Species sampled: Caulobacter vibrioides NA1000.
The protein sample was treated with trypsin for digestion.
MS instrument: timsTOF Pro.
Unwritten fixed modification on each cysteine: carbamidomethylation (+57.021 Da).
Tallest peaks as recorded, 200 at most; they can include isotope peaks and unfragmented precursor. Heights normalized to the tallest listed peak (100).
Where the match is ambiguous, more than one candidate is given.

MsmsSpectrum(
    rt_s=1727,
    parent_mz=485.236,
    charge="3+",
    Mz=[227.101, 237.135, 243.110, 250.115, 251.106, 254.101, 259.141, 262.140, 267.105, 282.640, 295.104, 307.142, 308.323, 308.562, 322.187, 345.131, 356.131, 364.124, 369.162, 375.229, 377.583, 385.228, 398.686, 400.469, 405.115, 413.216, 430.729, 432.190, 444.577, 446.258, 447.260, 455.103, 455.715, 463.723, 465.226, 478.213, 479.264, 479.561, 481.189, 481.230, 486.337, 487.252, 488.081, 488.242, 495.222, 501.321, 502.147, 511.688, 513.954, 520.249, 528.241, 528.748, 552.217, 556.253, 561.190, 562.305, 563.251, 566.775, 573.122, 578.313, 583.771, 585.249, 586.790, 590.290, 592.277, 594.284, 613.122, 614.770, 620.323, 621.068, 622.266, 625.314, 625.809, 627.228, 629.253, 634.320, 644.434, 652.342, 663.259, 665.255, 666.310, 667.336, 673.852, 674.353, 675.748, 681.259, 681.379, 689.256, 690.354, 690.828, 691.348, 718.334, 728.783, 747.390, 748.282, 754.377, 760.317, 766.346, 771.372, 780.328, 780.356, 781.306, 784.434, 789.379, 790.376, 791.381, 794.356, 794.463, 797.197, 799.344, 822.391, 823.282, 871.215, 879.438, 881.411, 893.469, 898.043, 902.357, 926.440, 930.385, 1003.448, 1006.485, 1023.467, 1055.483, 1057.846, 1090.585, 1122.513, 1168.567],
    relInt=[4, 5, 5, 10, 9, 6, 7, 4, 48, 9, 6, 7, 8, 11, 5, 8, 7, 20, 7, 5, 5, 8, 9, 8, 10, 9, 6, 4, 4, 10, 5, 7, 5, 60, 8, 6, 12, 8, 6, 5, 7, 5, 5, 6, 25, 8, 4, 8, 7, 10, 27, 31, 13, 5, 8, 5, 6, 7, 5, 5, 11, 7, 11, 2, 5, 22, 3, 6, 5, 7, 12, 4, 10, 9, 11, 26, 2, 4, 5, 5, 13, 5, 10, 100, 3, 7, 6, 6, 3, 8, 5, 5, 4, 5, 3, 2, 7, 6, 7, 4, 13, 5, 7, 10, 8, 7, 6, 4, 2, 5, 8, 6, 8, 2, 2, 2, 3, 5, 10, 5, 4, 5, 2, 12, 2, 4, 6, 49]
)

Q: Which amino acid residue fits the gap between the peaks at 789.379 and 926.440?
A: The observed gap, 137.061, agrees with the residue mass of histidine (H), 137.059.

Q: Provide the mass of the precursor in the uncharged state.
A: Neutral mass = 3 × (m/z − 1.00728) = 1452.686 Da.

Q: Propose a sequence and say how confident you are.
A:
- GEVLEHDPMALDK 0.99

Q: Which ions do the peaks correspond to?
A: 262.140 y2+, 446.258 y4+, 447.260 y4+ isotope, 463.723 y8++, 479.561 prec-NH3+++, 481.189 internal HDPM, 495.222 internal LEHD, 528.241 y9++, 528.748 y9++ isotope, 625.314 y11-H2O++, 625.809 y11-NH3++, 634.320 y11++, 674.353 y6+, 771.372 y7-H2O+, 780.356 b7+, 789.379 y7+, 790.376 y7+ isotope, 791.381 y7+ 2nd isotope, 926.440 y8+, 1055.483 y9+, 1168.567 y10+

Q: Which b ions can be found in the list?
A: b7.

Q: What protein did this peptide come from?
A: Small ribosomal subunit protein uS3 (rpsC, B8H4E0), residues 205 to 217.